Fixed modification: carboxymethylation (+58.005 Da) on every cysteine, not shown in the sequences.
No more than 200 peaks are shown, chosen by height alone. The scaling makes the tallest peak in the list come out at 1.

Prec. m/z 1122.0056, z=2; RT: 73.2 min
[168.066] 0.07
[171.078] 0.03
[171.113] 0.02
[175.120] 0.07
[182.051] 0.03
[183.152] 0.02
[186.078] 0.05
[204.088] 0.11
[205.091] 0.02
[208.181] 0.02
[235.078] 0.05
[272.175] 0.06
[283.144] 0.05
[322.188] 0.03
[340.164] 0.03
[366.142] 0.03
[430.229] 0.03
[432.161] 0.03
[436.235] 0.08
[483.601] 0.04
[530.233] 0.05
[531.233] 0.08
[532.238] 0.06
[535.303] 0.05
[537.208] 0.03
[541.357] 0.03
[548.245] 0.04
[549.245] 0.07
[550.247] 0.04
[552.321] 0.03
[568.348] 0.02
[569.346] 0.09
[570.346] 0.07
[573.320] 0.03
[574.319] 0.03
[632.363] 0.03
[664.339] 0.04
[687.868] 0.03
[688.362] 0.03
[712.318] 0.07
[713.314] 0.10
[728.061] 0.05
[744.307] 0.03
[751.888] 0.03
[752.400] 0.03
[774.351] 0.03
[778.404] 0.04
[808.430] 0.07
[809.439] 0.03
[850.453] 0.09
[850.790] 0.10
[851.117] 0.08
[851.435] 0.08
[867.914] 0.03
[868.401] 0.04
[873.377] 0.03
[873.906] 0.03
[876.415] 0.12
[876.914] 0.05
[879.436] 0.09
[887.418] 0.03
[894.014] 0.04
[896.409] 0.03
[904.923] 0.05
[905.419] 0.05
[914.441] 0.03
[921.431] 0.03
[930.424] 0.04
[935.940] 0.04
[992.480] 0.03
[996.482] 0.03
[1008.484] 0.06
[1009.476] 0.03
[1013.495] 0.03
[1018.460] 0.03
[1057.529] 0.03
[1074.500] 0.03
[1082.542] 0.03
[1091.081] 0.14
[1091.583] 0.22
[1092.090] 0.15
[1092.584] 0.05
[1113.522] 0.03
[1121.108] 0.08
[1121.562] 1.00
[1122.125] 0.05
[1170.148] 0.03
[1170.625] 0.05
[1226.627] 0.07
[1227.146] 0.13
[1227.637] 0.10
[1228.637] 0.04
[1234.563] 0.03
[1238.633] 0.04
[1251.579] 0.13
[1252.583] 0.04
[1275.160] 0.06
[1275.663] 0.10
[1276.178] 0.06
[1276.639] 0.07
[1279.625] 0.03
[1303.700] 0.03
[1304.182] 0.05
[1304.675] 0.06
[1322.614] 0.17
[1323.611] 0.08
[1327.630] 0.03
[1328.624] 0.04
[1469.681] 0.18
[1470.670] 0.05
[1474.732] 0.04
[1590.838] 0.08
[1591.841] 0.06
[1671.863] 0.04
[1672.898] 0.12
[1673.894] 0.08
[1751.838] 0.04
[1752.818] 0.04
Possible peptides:
1. AM[Dioxidation]LSGPGQFAENETNEVNFR, 85%
2. something unlisted, 15%
Chemical formula: C94H143N27O35S | Calculated monoisotopic mass: 2241.9961 Da | Precursor mass error: +0.3 ppm | Explained intensity: 23% | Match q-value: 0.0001 | Observed mass: 2241.997 Da | Order taken from the database: A1-M2, L3-S4, P6-Q8, E11-N12
Labelled peaks:
mz,ion
175.120,y1+
235.078,b2+
283.144,PGQ internal
322.188,y2+
340.164,GPGQ internal
436.235,y3+
535.303,y4+
664.339,y5+
774.351,b8+
778.404,y6+
867.914,y15-NH3++
876.415,y15++
876.914,y15++ M+1
879.436,y7+
896.409,y16-NH3++
904.923,y16++
905.419,y16++ M+1
921.431,b9+
996.482,y18-NH3++
1008.484,y8+
1113.522,prec-NH3++
1234.563,y10-NH3+
1251.579,y10+
1252.583,y10+ M+1
1322.614,y11+
1323.611,y11+ M+1
1469.681,y12+
1751.838,y15+

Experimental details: In terms of species, the sample is from Sus scrofa. The sample: material: small intestinal submucosa; treatment: decellularized (commercial). Digestion protease: trypsin. Acquisition instrument: Orbitrap Fusion.